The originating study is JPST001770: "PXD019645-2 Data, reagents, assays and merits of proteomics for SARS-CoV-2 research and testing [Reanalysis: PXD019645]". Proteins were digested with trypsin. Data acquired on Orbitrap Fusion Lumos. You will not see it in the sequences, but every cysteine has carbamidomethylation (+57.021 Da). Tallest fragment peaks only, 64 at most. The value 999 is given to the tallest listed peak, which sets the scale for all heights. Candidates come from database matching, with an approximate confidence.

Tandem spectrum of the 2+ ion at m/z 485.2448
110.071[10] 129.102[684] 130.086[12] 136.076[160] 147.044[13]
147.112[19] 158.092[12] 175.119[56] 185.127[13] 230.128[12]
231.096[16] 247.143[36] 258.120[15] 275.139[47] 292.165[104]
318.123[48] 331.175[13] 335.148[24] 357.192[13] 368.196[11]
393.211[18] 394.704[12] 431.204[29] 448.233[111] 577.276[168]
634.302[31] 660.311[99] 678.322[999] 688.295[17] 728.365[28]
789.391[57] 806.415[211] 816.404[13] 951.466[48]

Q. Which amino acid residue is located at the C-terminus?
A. It is arginine (R).

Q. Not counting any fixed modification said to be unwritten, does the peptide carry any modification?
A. The answer is no.

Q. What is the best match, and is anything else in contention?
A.
1. YKTELCR (0.99)

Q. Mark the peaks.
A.
  175.119 y1
  335.148 y2
  448.233 y3
  577.276 y4
  678.322 y5
  806.415 y6
  292.165 b2
  393.211 b3
  158.092 y1-NH3
  318.123 y2-NH3
  431.204 y3-NH3
  660.311 y5-H2O
  789.391 y6-NH3
  394.704 y6-H2O 2+
  275.139 b2-NH3
  231.096 internal-TE
  136.076 Y immonium

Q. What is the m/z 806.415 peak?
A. For m/z 806.415, the assignment is y6: the last 6 residues (KTELCR), charge 1+.